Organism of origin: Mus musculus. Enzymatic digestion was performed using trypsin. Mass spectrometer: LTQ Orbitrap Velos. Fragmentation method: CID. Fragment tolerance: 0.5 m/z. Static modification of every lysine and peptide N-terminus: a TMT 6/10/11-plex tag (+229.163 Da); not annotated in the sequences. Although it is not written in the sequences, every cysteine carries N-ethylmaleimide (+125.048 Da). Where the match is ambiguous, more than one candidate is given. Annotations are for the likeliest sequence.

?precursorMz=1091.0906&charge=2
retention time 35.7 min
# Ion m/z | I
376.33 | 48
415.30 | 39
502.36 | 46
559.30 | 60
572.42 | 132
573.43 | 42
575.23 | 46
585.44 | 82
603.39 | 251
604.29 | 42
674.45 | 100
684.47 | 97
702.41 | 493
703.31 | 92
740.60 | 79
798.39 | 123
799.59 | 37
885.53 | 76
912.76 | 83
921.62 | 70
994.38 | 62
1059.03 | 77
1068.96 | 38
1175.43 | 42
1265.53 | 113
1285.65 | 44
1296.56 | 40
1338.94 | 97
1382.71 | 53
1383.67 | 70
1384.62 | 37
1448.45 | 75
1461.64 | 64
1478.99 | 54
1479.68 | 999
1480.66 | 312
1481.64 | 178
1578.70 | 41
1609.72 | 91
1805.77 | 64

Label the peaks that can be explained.
376.33 is y1 +K, 572.42 is y3 +PV, 798.39 is y5 +PE, 885.53 is y6 +S, 1285.65 is y9 +CTA, 1382.71 is y10 +P, 1479.68 is y11 +P, 740.60 is y11^2, 1578.70 is y12 +V, 415.30 is b2 +GQ, 502.36 is b3 +S, 603.39 is b4 +T, 702.41 is b5 +V, 1296.56 is b10, 1383.67 is b11 +S, 1609.72 is b13 +PE, 1805.77 is b15 +PV, 1461.64 is y11-H2O, 585.44 is b4-H2O, 575.23 is a4, 674.45 is a5, 684.47 is y4-NH3 or b5-H2O, 573.43 is y3 M+1, 604.29 is b4 M+1, 703.31 is b5 M+1, 799.59 is y5 M+1, 1384.62 is b11 M+1

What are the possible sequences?
GQSTVPPCTASPEPVK
How sure: 0.99

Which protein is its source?
Microtubule-associated protein 4 (Map4, P27546), residues 588 to 603.